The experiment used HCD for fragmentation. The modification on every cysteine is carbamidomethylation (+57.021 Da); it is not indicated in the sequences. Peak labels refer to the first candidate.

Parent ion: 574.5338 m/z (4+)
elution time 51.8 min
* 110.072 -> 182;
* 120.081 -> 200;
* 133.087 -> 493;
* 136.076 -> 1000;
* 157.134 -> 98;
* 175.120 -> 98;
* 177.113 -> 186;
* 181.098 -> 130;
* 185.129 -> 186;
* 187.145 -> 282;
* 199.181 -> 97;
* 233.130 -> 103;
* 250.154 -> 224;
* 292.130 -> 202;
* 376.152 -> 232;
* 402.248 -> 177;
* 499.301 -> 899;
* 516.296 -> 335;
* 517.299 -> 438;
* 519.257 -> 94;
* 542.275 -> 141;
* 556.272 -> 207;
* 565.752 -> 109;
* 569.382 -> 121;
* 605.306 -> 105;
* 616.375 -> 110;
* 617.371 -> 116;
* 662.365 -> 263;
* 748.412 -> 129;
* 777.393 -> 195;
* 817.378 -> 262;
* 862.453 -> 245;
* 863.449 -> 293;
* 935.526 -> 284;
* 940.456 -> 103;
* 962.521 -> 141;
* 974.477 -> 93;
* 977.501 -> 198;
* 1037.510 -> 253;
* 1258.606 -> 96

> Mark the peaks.
  175.12 y1+ +R
  402.25 y3+ +NL
  499.30 y4+ +P
  250.15 y4++
  662.37 y5+ +Y
  777.39 y6+ +D
  940.46 y7+ +Y
  1037.51 y8+ +P
  519.26 y8++
  292.13 b2+ +YQ
  974.48 b8+
  556.27 b9++ +H
  1258.61 b10+ +F
  817.38 b13++ +PYD
  376.15 internal-PYD
  110.07 Imm-H
  120.08 Imm-F
  136.08 Imm-Y

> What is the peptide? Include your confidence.
YQVLHEGFHFPYDYPNLR
Confidence in the match: secure

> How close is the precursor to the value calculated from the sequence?
m/z calculated: 574.5300. Resulting error: +6.6 ppm.

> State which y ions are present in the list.
y1, y3, y4, y5, y6, y7 and y8.

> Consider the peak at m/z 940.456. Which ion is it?
Peak m/z 940.456 -> y7+: the last 7 residues (YDYPNLR), charge 1+.